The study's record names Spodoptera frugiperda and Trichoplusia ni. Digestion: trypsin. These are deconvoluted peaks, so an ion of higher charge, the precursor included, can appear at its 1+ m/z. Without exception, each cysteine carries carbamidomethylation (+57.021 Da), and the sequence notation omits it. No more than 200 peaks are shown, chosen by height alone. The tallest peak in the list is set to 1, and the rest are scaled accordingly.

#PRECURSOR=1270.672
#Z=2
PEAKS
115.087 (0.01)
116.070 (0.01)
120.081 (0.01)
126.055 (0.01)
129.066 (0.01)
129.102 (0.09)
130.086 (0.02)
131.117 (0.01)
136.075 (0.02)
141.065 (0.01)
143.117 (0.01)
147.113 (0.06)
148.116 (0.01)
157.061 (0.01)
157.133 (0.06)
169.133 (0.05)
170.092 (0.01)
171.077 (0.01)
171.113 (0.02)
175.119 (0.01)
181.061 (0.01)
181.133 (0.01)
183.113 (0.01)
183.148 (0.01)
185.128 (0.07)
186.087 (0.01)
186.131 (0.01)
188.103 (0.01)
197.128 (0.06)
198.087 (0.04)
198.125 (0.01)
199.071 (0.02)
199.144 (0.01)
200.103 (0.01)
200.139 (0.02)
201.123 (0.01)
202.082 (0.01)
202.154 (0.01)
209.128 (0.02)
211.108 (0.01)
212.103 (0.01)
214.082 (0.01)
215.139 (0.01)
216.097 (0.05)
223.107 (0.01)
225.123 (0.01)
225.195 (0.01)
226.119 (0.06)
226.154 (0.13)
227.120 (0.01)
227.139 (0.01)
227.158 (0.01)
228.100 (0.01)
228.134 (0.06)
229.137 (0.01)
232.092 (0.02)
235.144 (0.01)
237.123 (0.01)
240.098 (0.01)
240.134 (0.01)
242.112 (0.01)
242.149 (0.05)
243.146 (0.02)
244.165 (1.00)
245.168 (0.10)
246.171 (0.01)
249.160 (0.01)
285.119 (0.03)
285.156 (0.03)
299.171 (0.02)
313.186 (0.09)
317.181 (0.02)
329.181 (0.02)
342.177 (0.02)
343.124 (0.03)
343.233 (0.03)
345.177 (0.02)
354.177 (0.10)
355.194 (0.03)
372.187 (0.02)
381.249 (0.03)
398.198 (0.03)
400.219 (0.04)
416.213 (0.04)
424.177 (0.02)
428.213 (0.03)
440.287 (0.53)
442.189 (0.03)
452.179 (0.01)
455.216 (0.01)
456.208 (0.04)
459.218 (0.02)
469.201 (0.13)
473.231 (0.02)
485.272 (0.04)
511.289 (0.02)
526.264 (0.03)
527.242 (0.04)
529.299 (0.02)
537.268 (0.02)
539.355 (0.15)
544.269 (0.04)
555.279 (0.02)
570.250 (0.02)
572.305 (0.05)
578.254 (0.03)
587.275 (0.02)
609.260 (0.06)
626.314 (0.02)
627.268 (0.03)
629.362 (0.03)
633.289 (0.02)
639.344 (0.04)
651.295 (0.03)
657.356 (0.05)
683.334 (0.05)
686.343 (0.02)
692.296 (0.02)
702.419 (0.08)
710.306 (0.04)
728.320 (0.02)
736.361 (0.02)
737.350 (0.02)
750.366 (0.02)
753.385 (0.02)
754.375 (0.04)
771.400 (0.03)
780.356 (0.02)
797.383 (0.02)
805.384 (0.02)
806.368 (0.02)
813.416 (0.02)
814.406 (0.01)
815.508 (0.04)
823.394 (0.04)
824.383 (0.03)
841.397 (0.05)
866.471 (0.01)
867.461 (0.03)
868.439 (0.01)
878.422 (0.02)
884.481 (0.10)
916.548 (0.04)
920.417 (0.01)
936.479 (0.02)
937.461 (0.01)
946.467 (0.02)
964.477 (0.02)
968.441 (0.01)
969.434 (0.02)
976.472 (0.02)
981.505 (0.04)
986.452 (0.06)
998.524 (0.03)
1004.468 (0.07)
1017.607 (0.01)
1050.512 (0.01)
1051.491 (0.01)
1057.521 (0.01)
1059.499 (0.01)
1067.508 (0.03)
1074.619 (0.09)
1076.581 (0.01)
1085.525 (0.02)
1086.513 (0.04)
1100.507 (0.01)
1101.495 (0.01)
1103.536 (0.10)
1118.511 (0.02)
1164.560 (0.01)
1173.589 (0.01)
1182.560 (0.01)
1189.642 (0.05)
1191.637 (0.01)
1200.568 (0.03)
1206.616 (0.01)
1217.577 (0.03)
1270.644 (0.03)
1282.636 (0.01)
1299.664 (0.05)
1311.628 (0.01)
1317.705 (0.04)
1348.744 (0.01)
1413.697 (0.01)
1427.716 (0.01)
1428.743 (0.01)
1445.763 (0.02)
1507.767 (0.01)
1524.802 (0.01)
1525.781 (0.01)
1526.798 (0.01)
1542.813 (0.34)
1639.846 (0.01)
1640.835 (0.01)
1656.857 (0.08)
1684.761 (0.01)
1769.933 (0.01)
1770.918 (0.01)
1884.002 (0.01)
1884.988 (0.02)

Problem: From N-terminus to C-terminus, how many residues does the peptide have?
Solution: Length: 24 residues.

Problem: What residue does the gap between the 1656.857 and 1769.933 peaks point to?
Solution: Difference 113.076, in line with leucine or isoleucine (L/I) (residue mass 113.084).

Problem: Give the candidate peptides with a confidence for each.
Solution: ALQSSGLNLNPQQDGTTLYVPVPK
Match confidence: very high, 99%

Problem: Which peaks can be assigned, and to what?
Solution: 147.113 = y1, 244.165 = y2, 343.233 = y3, 440.287 = y4, 539.355 = y5, 702.419 = y6, 815.508 = y7, 916.548 = y8, 1074.619 = y10, 1189.642 = y11, 1317.705 = y12, 1445.763 = y13, 1542.813 = y14, 1656.857 = y15, 1769.933 = y16, 185.128 = b2, 313.186 = b3, 400.219 = b4, 544.269 = b6, 657.356 = b7, 771.400 = b8, 884.481 = b9, 998.524 = b10, 129.102 = y1-H2O, 130.086 = y1-NH3, 226.154 = y2-H2O, 227.139 = y2-NH3, 1428.743 = y13-NH3, 1524.802 = y14-H2O, 1525.781 = y14-NH3, 526.264 = b6-H2O, 527.242 = b6-NH3, 639.344 = b7-H2O, 753.385 = b8-H2O, 754.375 = b8-NH3, 866.471 = b9-H2O, 867.461 = b9-NH3, 981.505 = b10-NH3, 1206.616 = b12-NH3, 157.133 = a2, 629.362 = a7, 143.117 = internal GL-CO, 169.133 = internal VP-CO, 171.113 = internal GL, 188.103 = internal QS-CO, 197.128 = internal VP, 198.087 = internal QS-H2O, 198.125 = internal PQ-CO, 200.139 = internal LN-CO, 212.103 = internal NP, 214.082 = internal SSG-H2O, 215.139 = internal TL, 216.097 = internal QS, 226.119 = internal PQ, 228.134 = internal LN, 232.092 = internal SSG, 242.149 = internal LQ, 285.156 = internal GLN, 329.181 = internal LQS, 342.177 = internal NLN, 345.177 = internal SSGL, 354.177 = internal PQQ, 372.187 = internal SGLN, 416.213 = internal LQSS, 469.201 = internal PQQD, 627.268 = internal PQQDGT, 136.075 = imm Y, 148.116 = y1 13C, 186.131 = b2 13C, 227.120 = internal PQ 13C, 227.158 = y2-H2O 13C, 229.137 = internal LN 13C, 245.168 = y2 13C, 246.171 = y2 13C2, 1526.798 = y14-NH3 13C

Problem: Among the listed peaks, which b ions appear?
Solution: b2, b3, b4, b6, b7, b8, b9 and b10.

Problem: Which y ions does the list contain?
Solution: y1, y2, y3, y4, y5, y6, y7, y8, y10, y11, y12, y13, y14, y15 and y16.

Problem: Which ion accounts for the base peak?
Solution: The peak at m/z 244.165 is assigned to y2, which represents the last 2 residues (PK), charge 1+.

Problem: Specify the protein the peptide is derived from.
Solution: Ribosome-recycling factor, mitochondrial (SFRICE_000472, A0A2H1V5B3, Spodoptera frugiperda), residues 151 to 174 (not unique: other genes encoding it, 1).